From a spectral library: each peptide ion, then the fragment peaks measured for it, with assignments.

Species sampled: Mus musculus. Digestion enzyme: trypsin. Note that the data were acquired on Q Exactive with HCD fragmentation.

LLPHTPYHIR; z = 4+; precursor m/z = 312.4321
(103.076, 8)
(110.072, 44) "H immonium"
(111.117, 7)
(125.133, 4)
(136.076, 16) "Y immonium"
(137.133, 3)
(141.089, 3)
(149.023, 12)
(155.063, 3)
(166.061, 8)
(173.154, 15)
(175.119, 14) "y1"
(193.997, 10)
(195.070, 9)
(195.086, 3)
(199.181, 22) "a2"
(207.124, 3)
(211.119, 3)
(213.134, 7) "y3^2"
(221.083, 3)
(222.086, 7)
(223.064, 23)
(223.083, 2)
(225.043, 24)
(226.043, 15)
(227.040, 3)
(229.216, 2)
(230.070, 2)
(235.119, 32)
(239.095, 27)
(239.114, 11)
(240.096, 36)
(241.092, 22)
(256.003, 60)
(257.247, 100)
(265.999, 4)
(269.067, 3)
(271.263, 66)
(273.131, 4)
(277.137, 23)
(284.007, 15)
(285.279, 18)
(288.203, 14) "y2"
(289.057, 14)
(294.921, 6)
(295.049, 6)
(295.147, 4)
(299.062, 11)
(302.496, 3)
(308.500, 13) "y7^3"
(334.847, 8)
(340.848, 19) "y8^3"
(343.193, 10) "y5^2"
(364.162, 3)
(393.717, 13) "y6^2"
(425.261, 14) "y3"
(426.259, 2)
(453.240, 15) "y7-H2O^2"
(462.248, 4) "y7^2"
(501.768, 3) "y8-H2O^2"
(511.268, 2) "internal PYHI"
(588.326, 3) "y4"
(685.374, 23) "y5"
(786.426, 6) "y6"
Match confidence: secure, 99%